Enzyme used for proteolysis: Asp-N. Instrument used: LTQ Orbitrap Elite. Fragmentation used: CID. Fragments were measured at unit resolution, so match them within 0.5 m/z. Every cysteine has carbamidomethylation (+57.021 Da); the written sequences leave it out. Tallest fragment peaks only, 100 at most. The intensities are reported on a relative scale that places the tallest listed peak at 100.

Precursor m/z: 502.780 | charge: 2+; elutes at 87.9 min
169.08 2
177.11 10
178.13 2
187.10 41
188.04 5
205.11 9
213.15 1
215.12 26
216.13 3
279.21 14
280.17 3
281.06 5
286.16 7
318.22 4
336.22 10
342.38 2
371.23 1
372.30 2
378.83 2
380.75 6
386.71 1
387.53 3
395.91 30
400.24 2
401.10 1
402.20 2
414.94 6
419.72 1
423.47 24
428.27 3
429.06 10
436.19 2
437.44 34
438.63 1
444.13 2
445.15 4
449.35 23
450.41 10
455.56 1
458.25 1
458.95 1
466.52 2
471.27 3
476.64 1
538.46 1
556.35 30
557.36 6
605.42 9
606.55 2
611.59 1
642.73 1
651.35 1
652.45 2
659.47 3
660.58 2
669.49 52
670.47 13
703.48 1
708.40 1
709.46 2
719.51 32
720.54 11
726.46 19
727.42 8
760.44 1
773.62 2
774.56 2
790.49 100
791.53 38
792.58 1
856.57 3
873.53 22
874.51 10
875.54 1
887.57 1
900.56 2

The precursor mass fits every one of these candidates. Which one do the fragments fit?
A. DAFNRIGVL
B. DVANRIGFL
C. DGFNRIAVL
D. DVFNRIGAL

B. The b and y ion matches total 10 for A, 16 for B, 8 for C and 8 for D.

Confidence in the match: 99%
Matched peaks:
y2 +FL	279.21
y3 +G	336.22
y4 +I	449.35
y5 +R	605.42
y6 +N	719.51
y7 +A	790.49
y7^2	395.91
b2 +DV	215.12
b3 +A	286.16
b4 +N	400.24
b5 +R	556.35
b6 +I	669.49
b7 +G	726.46
b8 +F	873.53
b8^2	437.44
y3-H2O	318.22
b6-NH3	652.45
b8-NH3	856.57
a2	187.10
y4 isotope	450.41
b5 isotope	557.36
y5 isotope	606.55
b6 isotope	670.47
y6 isotope	720.54
b7 isotope	727.42
y7 isotope	791.53
b8 isotope	874.51